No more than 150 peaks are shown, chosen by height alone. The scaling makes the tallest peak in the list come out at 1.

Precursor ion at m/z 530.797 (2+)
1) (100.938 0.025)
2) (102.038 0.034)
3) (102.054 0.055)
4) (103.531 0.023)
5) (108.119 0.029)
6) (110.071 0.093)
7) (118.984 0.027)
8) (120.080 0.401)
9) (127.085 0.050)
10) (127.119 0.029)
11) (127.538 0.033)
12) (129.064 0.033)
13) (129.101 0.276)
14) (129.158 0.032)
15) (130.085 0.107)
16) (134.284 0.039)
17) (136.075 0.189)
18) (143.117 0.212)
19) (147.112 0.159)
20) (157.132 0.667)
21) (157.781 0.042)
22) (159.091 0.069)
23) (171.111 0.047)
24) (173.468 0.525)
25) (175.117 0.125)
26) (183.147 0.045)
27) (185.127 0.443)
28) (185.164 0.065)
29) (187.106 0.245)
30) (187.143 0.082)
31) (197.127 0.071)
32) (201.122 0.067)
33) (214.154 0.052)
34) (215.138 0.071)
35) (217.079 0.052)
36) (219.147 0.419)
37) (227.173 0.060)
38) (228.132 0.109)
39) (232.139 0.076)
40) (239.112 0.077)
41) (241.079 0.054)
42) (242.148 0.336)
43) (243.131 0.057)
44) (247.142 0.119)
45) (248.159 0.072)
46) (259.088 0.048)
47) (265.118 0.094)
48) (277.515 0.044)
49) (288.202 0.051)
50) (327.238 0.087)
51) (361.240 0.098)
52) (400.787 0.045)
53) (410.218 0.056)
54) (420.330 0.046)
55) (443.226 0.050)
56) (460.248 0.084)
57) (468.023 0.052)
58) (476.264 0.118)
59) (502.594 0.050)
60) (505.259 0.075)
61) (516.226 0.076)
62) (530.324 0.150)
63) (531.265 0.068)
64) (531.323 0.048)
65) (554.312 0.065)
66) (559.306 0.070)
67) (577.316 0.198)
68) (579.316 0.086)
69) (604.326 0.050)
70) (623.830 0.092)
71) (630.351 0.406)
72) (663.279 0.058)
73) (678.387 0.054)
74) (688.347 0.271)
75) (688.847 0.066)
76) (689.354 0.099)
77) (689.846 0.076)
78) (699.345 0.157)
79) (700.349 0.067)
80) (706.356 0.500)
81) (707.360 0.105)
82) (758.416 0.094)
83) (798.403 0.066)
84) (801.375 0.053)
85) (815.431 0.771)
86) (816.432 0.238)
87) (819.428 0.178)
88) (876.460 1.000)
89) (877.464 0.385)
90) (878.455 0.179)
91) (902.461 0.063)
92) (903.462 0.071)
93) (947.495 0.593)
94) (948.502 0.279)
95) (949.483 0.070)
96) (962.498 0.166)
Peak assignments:
147.112  y1
248.159  y2
361.240  y3
476.264  y4
577.316  y5
706.356  y6
876.460  y8
947.495  y9
185.127  b2
242.148  b3
129.101  y1-H2O
130.085  y1-NH3
559.306  y5-H2O
688.347  y6-H2O
157.132  a2
214.154  a3
102.054  immonium E
689.354  y6-H2O iso1
707.360  y6 iso1
877.464  y8 iso1
948.502  y9 iso1
Best hit: IAGIETDLTK
How sure: very strong
Chemical formula: C46H81N11O17
Theoretical neutral mass: 1059.5812 Da
Share of listed intensity explained: 42%
Bond coverage: 9 of 9
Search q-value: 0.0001
Residues the ladder does not order: none
Apparently also in the isolation window: VFGQGLVEGR (2+), giving y1 175.117, y2 232.139, b2 247.142, y4 460.248, y6 630.351, y8 815.431, y9 962.498

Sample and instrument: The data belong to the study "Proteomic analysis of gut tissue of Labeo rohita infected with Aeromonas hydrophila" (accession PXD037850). The sample material stems from Labeo rohita. Proteins were digested with trypsin. The measurements used Orbitrap Fusion as the mass spectrometer and HCD for fragmentation.